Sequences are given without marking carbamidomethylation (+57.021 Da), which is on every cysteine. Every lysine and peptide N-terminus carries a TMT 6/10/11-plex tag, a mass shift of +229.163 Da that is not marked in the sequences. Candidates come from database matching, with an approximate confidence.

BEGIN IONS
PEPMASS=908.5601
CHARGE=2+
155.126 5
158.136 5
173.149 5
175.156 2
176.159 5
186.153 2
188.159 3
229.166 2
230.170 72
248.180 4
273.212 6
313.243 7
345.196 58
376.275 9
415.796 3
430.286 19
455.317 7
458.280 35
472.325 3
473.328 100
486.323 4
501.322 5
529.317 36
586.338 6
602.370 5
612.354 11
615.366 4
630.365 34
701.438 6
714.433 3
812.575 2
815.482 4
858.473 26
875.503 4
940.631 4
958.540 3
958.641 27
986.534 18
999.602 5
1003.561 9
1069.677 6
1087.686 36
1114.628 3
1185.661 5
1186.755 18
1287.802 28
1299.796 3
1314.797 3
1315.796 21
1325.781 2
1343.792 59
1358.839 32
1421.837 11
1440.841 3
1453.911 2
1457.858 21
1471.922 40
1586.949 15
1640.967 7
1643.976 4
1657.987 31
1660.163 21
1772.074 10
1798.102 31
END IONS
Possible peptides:
- DIATVEQKPK: 99%
Modified residues: only the fixed ones
Molecular formula: C73[13C]12H145N16[15N]3O23
Backbone bonds with an ion: 9 of 9
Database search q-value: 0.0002
Protein match: Translation initiation factor IF-3 (infC, P65139)
Location: 150-159
Organism: Staphylococcus aureus
Neutral mass: 1815.106 Da
Order not fixed by the main ion series: none
Peak identities: 230.170 cleaved tag, 345.196 b_1+, 376.275 y_1+, 430.286 a_2+, 455.317 y_2-H2O+, 458.280 b_2+, 473.328 y_2+, 486.323 internal QK, 501.322 a_3+, 529.317 b_3+, 602.370 a_4+, 612.354 b_4-H2O+, 615.366 internal EQK, 630.365 b_4+, 714.433 internal VEQK, 812.575 y_3-H2O+, 858.473 b_6+, 940.631 y_4-H2O+, 958.540 a_7+, 958.641 y_4+, 986.534 b_7+, 1069.677 y_5-H2O+, 1087.686 y_5+, 1186.755 y_6+, 1287.802 y_7+, 1315.796 a_8+, 1325.781 b_8-H2O+, 1343.792 b_8+, 1358.839 y_8+, 1440.841 b_9+, 1453.911 y_9-H2O+, 1471.922 y_9+

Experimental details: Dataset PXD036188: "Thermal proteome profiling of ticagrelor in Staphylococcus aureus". Sample organism: Staphylococcus aureus. Conditions of this sample: tmt mix: ticagrelor doses and temperatures (2D thermal proteome profiling). The protease here was trypsin. The spectra were recorded on Q Exactive.